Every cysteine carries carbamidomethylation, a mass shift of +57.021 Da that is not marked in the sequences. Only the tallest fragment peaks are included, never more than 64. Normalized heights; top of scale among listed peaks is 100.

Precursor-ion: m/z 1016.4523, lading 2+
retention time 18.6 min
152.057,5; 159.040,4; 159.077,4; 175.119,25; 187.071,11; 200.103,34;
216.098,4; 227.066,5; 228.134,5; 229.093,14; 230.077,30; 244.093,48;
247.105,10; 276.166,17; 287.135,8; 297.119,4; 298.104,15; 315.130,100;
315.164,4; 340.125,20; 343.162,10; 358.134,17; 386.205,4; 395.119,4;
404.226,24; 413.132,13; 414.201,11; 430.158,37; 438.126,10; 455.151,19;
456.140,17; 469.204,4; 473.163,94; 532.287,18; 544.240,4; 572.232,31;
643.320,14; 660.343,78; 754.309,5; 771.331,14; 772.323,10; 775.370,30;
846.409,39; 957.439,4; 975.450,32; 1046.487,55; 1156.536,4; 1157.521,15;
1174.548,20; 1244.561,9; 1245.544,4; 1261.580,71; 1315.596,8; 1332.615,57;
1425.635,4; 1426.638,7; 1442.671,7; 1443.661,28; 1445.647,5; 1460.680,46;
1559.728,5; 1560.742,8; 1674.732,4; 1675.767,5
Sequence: (carb)-DAQDVQASQAEADQQQTR
Probability: 99%
Formula: C78H126N28O36 | Precursor mass error: +0.5 ppm | Matched intensity: 87% | From protein: Ribosome-binding protein 1 (RRBP1, Q9P2E9) | Organism: Homo sapiens | Neutral mass: 2030.890 Da | Order taken from the database: none
Identified fragments:
315.13 → internal-AQD
473.16 → b4
660.34 → y5
1261.58 → y11
1332.62 → y12
1046.49 → y9
244.09 → internal-QD
1460.68 → y13
846.41 → y7
200.10 → internal-AQ
975.45 → y8
572.23 → b5
230.08 → b2
775.37 → y6
1443.66 → y13-NH3
175.12 → y1
404.23 → y3
340.13 → b3-H2O
1174.55 → y10
455.15 → b4-H2O
532.29 → y4
276.17 → y2
456.14 → b4-NH3
358.13 → b3
1157.52 → y10-NH3
771.33 → b7
643.32 → y5-NH3
414.20 → internal-AQDV
187.07 → internal-AD
343.16 → internal-QDV
1244.56 → y11-NH3
1315.60 → y12-NH3
287.14 → internal-QAS
1560.74 → y14 isotope
1442.67 → y13-H2O
228.13 → internal-VQ
754.31 → b7-NH3
1559.73 → y14
957.44 → y8-H2O
159.08 → internal-AS
386.21 → internal-VQAS
216.10 → internal-SQ
1156.54 → y10-H2O
159.04 → b1
544.24 → a5

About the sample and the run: Source species: Homo sapiens. Conditions of this sample: material: lung tissue; clinical group: lung squamous cell carcinoma tumor; method: label-free LC-MS/MS, Q Exactive, basic reversed-phase fractionation; fraction: bRPLC fraction 05. The proteins were cleaved with trypsin. The method of fragmentation was HCD.